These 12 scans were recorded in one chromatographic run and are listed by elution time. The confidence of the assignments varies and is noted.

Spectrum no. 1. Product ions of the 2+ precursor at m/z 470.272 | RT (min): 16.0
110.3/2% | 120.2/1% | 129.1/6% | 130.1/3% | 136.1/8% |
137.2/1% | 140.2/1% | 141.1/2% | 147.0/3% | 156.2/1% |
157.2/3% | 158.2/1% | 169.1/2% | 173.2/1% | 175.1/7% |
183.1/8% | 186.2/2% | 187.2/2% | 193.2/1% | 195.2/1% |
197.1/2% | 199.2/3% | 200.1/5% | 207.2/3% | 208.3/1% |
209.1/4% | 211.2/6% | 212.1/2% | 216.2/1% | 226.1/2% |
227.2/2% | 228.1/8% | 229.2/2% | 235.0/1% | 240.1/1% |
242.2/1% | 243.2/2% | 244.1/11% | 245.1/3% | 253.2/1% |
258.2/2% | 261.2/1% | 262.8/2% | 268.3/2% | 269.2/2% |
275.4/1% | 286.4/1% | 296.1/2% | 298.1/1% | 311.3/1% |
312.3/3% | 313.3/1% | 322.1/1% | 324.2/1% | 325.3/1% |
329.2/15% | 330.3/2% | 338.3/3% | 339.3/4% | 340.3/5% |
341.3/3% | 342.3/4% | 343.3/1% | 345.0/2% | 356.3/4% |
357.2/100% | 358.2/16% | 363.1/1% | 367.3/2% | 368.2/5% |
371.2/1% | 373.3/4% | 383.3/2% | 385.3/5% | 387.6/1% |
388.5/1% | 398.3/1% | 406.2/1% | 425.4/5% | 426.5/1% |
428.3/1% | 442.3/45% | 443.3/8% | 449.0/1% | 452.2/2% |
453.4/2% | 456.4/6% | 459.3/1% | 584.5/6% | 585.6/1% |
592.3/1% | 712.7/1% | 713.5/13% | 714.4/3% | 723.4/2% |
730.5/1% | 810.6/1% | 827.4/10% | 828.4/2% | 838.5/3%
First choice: no confident match

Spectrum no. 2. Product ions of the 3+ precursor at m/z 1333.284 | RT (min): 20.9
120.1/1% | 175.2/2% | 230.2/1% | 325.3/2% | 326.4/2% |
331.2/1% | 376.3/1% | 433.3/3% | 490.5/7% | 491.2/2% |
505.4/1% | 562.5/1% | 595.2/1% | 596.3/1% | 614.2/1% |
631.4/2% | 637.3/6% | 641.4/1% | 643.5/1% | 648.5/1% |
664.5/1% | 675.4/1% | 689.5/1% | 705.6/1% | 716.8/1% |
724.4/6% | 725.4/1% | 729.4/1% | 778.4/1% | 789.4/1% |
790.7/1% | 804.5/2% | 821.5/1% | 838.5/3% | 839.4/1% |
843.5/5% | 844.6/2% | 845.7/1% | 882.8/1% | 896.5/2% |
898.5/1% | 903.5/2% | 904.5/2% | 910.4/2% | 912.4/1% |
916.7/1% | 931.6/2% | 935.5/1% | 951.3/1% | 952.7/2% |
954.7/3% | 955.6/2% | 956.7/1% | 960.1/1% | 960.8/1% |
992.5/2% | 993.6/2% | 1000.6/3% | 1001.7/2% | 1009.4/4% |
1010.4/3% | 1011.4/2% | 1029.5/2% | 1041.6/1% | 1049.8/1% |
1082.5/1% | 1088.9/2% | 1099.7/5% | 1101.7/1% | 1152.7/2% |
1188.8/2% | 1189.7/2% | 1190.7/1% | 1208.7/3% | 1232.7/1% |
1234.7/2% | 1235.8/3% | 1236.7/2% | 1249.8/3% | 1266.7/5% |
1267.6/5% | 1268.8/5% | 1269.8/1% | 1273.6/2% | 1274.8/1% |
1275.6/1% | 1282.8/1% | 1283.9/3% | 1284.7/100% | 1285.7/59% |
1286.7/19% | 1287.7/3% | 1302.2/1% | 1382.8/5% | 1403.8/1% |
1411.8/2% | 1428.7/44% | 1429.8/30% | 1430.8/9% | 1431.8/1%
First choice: unidentified

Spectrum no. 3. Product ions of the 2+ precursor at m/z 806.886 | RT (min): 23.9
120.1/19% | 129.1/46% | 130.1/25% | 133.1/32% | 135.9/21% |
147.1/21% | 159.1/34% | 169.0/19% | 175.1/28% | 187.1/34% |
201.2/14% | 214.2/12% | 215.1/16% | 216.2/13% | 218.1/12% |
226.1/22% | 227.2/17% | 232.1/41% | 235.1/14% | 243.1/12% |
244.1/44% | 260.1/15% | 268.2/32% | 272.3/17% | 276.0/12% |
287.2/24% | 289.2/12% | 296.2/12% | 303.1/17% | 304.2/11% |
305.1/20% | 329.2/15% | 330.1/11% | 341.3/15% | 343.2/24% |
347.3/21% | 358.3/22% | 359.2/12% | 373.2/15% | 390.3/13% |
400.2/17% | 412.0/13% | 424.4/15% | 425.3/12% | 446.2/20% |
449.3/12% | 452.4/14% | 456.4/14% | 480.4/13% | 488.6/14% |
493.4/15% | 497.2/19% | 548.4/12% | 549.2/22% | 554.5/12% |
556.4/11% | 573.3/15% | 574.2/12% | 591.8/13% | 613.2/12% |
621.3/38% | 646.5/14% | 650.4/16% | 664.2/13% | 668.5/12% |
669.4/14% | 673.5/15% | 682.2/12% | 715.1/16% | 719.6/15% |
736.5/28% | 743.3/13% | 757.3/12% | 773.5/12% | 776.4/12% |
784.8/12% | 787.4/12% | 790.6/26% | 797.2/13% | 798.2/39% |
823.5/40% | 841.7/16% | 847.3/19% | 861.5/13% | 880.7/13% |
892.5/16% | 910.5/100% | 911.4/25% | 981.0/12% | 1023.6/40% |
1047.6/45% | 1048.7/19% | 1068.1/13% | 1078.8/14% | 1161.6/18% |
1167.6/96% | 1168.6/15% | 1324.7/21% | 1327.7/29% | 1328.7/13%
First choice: not identified

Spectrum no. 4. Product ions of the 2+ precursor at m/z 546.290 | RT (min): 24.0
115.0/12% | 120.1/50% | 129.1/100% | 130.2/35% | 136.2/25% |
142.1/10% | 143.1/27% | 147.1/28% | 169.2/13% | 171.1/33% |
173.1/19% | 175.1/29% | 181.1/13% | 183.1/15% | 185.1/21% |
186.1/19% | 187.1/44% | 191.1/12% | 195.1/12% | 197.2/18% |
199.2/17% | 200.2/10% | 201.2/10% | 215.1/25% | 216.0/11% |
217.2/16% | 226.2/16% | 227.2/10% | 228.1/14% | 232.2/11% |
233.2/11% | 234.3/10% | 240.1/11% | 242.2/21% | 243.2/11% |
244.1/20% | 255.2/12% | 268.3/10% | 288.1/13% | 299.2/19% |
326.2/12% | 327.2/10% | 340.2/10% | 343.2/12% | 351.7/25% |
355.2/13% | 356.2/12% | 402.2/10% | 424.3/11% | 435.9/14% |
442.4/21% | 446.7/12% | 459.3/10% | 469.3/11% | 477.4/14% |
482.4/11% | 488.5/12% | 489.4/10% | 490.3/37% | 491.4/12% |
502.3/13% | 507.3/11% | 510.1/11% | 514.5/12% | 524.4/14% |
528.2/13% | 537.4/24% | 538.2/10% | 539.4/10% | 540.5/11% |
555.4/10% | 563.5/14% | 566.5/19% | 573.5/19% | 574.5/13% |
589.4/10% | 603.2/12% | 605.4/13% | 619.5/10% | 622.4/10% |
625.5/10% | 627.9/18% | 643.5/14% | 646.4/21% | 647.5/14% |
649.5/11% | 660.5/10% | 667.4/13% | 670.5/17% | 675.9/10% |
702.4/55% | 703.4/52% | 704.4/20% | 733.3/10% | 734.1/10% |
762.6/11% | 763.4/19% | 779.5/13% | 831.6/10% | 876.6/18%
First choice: FLEEAIQNK
Posterior probability: 0.65
Runners-up: n/a
Labelled peaks:
y1	147.1
y4	502.3
y5	573.5
y6	702.4
y1-H2O	129.1
a2	233.2
y7 or b7	831.6
p-H2O²⁺	537.4

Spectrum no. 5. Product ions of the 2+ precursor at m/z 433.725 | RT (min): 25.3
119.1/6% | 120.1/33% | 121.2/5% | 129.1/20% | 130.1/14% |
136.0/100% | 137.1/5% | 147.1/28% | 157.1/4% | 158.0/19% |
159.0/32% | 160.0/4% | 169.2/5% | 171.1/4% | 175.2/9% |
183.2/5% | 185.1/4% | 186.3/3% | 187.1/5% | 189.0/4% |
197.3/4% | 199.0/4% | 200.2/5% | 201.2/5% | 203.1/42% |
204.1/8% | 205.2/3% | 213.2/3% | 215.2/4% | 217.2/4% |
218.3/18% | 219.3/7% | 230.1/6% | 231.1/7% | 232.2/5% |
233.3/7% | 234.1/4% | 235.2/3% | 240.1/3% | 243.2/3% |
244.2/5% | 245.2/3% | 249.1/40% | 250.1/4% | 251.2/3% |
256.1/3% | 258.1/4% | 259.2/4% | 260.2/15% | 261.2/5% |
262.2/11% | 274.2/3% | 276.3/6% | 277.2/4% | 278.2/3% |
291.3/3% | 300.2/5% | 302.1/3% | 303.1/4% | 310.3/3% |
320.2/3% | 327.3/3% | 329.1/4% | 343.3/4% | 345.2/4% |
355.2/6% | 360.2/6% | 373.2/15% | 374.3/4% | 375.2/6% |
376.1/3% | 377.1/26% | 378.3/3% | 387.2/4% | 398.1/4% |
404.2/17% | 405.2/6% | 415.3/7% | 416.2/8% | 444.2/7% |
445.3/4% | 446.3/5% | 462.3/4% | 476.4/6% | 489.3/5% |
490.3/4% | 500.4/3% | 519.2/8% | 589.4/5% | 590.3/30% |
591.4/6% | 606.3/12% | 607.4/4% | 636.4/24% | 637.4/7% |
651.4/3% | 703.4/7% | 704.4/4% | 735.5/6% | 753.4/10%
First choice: MVFNDIK
Posterior probability: 0.90
Runners-up: n/a
PTMs: none
Labelled peaks:
y1	147.1
y2	260.2
y3	375.2
y4	489.3
y5	636.4
y6	735.5
b2	231.1
y1-H2O	129.1
b2-H2O	213.2
b3-H2O	360.2
b5-NH3	590.3
a2	203.1
imm(F)	120.1
b5-NH3 13C	591.4
y5 13C	637.4

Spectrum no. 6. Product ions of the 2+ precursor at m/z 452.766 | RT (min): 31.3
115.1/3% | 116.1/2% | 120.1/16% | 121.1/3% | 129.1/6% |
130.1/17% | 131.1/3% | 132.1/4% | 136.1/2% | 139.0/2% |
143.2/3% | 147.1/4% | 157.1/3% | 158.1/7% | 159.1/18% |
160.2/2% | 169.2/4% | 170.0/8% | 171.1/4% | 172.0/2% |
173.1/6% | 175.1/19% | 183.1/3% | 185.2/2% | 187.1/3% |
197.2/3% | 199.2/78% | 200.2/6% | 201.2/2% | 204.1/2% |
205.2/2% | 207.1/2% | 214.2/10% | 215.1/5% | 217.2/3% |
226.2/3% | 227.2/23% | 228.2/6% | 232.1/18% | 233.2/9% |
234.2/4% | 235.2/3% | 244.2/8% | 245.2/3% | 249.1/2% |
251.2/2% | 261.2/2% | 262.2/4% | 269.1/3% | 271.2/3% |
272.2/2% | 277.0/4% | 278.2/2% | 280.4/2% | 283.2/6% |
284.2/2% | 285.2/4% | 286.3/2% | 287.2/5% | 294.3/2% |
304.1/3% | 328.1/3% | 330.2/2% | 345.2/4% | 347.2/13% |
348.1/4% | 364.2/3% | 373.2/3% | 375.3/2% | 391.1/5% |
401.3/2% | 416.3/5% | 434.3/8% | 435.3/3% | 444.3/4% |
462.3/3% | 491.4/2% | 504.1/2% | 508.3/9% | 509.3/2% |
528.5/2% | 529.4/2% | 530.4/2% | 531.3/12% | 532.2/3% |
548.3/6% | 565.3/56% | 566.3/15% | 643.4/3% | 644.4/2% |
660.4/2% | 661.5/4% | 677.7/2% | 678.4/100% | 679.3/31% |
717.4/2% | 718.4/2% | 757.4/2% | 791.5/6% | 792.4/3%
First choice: LIIGGFER
Posterior probability: 0.95
Runners-up: n/a
PTMs: none
Labelled peaks:
y1	175.1
y2	304.1
y4	508.3
y5	565.3
y6	678.4
y7	791.5
b2	227.2
y1-H2O	157.1
y2-NH3	287.2
y3-NH3	434.3
y5-NH3	548.3
a2	199.2
imm(F)	120.1
y3-NH3 13C	435.3
y4 13C	509.3
y5 13C	566.3
y6 13C	679.3
y7 13C	792.4

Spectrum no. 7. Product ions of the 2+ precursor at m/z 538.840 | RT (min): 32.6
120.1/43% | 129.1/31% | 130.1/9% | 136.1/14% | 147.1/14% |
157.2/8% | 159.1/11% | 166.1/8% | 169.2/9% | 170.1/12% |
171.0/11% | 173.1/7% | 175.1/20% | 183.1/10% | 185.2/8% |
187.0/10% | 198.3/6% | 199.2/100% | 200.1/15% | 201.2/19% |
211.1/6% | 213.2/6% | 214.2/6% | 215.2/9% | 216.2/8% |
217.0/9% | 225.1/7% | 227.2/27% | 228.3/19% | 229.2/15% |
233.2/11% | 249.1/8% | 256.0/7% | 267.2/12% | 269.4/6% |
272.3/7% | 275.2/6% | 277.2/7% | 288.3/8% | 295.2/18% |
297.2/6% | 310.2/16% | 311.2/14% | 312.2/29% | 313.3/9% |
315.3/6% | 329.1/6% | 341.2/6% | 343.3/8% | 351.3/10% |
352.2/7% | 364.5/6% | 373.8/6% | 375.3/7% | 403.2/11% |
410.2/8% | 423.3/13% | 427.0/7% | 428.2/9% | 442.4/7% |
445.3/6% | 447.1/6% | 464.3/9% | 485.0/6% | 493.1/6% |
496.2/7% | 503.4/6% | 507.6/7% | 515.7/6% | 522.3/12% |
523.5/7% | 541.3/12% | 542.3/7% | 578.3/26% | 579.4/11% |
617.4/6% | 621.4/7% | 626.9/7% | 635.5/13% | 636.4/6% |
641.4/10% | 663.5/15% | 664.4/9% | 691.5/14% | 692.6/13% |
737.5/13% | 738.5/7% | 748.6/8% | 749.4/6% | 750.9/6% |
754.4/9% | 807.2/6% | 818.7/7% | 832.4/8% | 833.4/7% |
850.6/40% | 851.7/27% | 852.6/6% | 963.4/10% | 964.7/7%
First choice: IILNTVIYK
Posterior probability: 0.99
Runners-up: n/a
PTMs: none
Labelled peaks:
y1	147.1
y2	310.2
y3	423.3
y4	522.3
y6	737.5
y7	850.6
b2	227.2
y1-H2O	129.1
y7-H2O	832.4
a2	199.2
a3 or y5²⁺	312.2
imm(Y)	136.1
y6 13C	738.5
y7 13C	851.7

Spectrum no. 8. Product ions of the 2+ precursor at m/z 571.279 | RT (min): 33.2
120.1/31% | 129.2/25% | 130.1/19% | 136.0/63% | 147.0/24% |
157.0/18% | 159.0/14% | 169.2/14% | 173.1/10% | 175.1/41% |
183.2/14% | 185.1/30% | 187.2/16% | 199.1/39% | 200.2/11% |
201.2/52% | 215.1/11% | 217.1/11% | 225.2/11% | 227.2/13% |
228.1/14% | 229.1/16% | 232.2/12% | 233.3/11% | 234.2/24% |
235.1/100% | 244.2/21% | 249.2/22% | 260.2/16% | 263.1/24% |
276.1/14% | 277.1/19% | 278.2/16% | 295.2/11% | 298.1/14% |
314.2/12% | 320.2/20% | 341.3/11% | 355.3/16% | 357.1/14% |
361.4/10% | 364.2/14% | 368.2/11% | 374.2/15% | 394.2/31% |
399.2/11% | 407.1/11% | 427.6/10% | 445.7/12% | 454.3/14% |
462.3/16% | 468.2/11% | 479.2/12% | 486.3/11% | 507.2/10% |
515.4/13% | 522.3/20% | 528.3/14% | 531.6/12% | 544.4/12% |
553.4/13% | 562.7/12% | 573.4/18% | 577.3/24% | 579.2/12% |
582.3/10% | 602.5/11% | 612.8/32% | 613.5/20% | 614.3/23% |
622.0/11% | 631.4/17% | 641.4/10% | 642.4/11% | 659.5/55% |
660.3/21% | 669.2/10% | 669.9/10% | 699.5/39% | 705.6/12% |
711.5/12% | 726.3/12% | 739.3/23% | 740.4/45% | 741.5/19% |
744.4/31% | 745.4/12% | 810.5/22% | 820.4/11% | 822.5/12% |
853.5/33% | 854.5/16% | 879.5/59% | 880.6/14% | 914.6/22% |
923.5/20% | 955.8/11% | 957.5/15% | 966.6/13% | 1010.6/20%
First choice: no reliable match

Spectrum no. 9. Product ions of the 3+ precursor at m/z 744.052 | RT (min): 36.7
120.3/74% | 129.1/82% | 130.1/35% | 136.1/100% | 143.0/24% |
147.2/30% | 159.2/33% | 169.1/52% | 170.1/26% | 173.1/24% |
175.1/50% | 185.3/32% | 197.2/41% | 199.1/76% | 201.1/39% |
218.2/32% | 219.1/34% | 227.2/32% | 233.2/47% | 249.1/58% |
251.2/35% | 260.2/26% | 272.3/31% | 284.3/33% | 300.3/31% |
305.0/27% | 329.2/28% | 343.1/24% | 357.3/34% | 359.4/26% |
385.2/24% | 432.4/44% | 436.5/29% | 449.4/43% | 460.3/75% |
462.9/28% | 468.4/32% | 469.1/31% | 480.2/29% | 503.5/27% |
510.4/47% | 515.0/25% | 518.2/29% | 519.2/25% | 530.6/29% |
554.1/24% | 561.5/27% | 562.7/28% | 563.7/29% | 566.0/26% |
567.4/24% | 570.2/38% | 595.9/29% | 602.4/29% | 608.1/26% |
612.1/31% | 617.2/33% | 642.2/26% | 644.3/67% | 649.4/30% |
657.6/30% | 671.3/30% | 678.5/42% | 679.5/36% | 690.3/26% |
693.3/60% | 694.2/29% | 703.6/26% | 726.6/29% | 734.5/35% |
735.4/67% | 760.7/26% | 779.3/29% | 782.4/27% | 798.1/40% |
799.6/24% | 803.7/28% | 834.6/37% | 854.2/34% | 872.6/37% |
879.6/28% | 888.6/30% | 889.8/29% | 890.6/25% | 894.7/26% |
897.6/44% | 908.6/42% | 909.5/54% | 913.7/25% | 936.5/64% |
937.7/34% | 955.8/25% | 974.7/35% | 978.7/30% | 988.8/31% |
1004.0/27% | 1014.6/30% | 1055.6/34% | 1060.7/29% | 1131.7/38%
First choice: unknown

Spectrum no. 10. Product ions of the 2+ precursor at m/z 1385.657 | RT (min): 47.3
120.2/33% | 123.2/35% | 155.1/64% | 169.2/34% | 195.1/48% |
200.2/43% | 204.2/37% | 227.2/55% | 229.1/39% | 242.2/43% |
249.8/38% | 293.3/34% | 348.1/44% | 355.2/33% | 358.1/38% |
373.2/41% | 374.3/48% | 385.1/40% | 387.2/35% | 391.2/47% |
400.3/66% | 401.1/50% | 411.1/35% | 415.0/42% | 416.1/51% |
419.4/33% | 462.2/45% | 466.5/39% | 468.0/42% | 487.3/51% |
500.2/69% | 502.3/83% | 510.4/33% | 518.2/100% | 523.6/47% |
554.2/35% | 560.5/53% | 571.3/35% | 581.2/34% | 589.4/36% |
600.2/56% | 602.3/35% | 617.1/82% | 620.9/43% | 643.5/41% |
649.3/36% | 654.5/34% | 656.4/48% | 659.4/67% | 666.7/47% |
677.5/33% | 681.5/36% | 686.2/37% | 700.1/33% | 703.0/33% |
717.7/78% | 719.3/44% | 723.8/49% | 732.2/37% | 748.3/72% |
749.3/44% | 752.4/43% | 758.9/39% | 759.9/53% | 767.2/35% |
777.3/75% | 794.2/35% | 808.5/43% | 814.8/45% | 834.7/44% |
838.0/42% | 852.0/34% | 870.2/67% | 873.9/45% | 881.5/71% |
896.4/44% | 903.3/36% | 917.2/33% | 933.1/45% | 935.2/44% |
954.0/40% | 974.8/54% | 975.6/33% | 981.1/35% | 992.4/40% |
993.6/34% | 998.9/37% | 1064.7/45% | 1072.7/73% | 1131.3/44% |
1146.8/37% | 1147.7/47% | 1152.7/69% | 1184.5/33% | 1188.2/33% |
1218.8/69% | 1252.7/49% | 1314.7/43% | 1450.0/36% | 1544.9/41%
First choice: unassigned

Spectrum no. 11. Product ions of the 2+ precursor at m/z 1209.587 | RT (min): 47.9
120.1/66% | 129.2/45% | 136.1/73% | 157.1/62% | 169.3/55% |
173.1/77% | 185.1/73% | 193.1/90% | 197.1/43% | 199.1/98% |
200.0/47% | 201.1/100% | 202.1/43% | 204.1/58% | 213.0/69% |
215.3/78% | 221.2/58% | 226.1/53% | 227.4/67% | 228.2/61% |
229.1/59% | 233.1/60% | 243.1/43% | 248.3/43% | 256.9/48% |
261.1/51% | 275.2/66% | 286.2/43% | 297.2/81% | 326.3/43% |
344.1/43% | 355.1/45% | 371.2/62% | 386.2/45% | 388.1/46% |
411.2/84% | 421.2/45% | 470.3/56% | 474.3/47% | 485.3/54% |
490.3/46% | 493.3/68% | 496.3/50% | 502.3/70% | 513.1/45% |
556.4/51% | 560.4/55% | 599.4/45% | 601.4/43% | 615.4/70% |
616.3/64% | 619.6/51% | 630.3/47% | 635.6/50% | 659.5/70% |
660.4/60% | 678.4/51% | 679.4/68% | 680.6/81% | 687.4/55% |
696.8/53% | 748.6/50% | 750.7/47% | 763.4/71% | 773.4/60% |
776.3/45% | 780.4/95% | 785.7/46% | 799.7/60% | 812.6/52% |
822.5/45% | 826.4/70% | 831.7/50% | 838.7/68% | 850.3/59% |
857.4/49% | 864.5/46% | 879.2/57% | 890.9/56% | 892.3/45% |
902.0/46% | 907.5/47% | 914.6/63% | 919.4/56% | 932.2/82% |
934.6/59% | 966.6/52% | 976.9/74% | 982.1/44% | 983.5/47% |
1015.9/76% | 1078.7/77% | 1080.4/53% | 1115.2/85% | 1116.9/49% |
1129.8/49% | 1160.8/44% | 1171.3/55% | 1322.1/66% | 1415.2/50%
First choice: no confident match

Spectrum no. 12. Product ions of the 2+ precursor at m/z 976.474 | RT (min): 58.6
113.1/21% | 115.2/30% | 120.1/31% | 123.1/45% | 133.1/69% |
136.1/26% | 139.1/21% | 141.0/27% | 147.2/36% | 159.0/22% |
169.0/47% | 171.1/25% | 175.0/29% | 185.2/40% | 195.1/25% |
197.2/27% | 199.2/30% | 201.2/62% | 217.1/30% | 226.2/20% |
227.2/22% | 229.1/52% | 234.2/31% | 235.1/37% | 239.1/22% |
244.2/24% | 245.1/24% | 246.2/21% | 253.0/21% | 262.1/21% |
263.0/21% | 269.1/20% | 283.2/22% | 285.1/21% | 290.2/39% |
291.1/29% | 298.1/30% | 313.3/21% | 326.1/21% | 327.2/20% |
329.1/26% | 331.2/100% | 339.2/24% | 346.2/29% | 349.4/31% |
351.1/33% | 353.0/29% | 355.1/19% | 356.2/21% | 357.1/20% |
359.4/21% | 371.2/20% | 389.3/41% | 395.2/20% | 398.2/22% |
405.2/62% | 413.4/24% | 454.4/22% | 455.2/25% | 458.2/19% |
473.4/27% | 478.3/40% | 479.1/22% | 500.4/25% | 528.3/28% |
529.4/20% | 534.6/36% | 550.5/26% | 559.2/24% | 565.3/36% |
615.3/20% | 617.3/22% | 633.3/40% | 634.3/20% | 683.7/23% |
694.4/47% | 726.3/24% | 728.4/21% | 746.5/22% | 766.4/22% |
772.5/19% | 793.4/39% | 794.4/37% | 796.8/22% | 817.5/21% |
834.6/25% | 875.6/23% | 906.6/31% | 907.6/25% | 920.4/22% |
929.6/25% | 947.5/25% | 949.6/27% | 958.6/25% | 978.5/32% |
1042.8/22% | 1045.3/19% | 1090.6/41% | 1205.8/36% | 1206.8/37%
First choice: no reliable match

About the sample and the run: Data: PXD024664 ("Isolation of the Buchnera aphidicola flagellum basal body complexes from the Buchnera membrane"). Sample: Buchnera aphidicola str. APS (Acyrthosiphon pisum). Tests a procedure to isolate flagellum basal body complexes from the membrane of the aphid endosymbiont Buchnera aphidicola. Samples were taken at five successive purification steps (lysate, pH 10, first spin, third spin, final pellet) and analysed by proteomics to follow the enrichment of flagellum-related proteins. The digest was prepared with trypsin. Instrument | Orbitrap Fusion. Expect fragment mass errors of up to 0.5 m/z.